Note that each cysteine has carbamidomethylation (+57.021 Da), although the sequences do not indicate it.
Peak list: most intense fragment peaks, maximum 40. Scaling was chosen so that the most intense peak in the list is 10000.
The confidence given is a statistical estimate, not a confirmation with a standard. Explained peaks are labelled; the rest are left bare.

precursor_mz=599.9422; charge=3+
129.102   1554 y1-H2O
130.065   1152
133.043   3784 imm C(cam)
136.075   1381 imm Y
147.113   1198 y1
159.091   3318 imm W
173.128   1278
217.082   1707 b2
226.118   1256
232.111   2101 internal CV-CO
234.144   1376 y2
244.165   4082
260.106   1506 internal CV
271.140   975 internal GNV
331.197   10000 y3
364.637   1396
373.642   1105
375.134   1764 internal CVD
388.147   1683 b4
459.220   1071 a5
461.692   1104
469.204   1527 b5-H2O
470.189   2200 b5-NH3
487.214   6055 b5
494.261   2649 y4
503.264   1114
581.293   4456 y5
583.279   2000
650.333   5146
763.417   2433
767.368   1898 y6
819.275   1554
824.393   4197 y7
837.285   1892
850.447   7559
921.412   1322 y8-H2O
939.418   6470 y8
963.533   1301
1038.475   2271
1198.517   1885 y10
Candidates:
1) SEGNVICVDGWSYPSK (prob. 99%)
Modifications: only the fixed ones; Chemical formula: C78H116N20O27S; Calculated mass: 1796.8039 Da; Error: +0.5 ppm; Share of listed intensity explained: 64%; Bonds covered: 12 of 15; Observed mass: 1796.805 Da; Termini: one end was not made by the enzyme; Order not shown by the fragments: S1-E2, G3-N4, C7-V8

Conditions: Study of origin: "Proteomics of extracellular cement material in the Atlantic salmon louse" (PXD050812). Organism(s): Lepeophtheirus salmonis. Sample details: material: cement (egg string material); time: adult female; extract: SDS-PAGE gel band at 100 kDa. Digestion protease: trypsin. Peptides were fragmented with HCD and the spectra were recorded on Orbitrap Eclipse.